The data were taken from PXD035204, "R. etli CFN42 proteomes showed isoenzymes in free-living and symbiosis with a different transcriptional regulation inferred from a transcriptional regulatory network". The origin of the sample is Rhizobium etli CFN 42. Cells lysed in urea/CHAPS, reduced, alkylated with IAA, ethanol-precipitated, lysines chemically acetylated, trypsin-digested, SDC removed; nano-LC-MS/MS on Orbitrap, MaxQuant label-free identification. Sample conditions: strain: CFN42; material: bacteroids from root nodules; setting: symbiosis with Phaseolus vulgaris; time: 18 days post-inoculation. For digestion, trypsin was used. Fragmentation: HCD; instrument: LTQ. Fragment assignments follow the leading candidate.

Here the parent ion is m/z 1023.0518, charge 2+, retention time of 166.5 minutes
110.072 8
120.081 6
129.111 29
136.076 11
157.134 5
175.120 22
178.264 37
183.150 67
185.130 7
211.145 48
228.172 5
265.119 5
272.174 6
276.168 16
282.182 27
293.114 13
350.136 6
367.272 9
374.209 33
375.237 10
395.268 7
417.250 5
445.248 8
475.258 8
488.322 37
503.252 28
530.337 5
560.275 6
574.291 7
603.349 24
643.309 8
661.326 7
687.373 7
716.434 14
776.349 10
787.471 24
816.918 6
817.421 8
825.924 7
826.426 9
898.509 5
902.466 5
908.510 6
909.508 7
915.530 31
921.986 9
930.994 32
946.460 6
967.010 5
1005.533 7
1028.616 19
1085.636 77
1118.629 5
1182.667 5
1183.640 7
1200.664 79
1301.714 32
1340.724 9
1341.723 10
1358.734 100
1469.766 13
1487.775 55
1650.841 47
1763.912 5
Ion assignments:
y1	175.12
y2	276.17
y3	375.24
y4	488.32
y5	603.35
y6	716.43
y7	787.47
y8	915.53
y9	1028.62
y10	1085.64
y11	1200.66
y12	1301.71
y13	1358.73
y14	1487.78
y15	1650.84
y15^2	825.92
y16	1763.91
y17^2	930.99
b2	185.13
b3	282.18
b4	395.27
b6	687.37
y8-NH3	898.51
y11-NH3	1183.64
y13-H2O	1340.72
y14-H2O	1469.77
y15-H2O^2	816.92
y17-H2O^2	921.99
a2	157.13
a4	367.27
internal PI-CO	183.15
internal PI	211.15
internal YE-CO	265.12
internal YE	293.11
internal YEG	350.14
internal PIY	374.21
internal APIY	445.25
internal PIYE	503.25
internal PIYEG	560.28
internal PIYEGT	661.33
imm Y	136.08
y15-H2O^2+i	817.42
y15^2+i	826.43
y13-H2O+i	1341.72
Putative peptide: IAPIYEGTN[Deamidated]GIQAIDLVTR
Reliability: 0.99
Modifications: deamidation on N9; Chemical formula: C91H149N23O30; Calculated monoisotopic mass: 2044.0841 Da; Bonds covered: 17 of 18; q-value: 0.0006; Protein match: 3-methylmercaptopropionyl-CoA dehydrogenase (RHE_CH00905, Q2KBS0); Taxon: Rhizobium etli; Residues whose order the peaks leave open: I1-A2